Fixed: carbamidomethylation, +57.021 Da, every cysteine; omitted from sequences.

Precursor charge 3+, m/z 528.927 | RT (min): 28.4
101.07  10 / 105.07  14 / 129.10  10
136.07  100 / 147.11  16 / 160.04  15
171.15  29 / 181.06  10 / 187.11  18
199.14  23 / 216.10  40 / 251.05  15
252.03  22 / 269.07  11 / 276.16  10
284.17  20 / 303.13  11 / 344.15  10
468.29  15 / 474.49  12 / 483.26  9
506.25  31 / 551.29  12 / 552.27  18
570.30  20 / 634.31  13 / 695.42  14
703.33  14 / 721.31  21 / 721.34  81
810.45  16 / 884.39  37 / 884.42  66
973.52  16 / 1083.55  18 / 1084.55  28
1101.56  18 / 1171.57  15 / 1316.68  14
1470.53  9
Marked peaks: 147.11 y1; 276.16 y2; 506.25 y4; 634.31 y5; 721.34 y6; 884.39 y7; 1171.57 y10; 199.14 b2; 129.10 y1-H2O; 703.33 y6-H2O; 483.26 b5-H2O; 570.30 b6-H2O; 171.15 a2; 187.11 internal VS; 216.10 internal SQ; 303.13 internal SQS; 101.07 imm. Q; 136.07 imm. Y
Best candidate: VVSQSSIYSQTEEK, probability 99%
Mods: none | Chemical formula: C67H109N17O27 | Share of listed intensity explained: 55% | Bonds covered: 8 of 13 | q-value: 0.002 | From protein: Semenogelin I isoform a preproprotein (SEMG1, A4K2P2) | Order not shown by the fragments: S3-Q4, S5-I7, T11-E12

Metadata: Organisms in this study: Pan troglodytes and Pongo pygmaeus. Sample details: material: seminal plasma. For digestion, trypsin was used. Spectra from Orbitrap Fusion.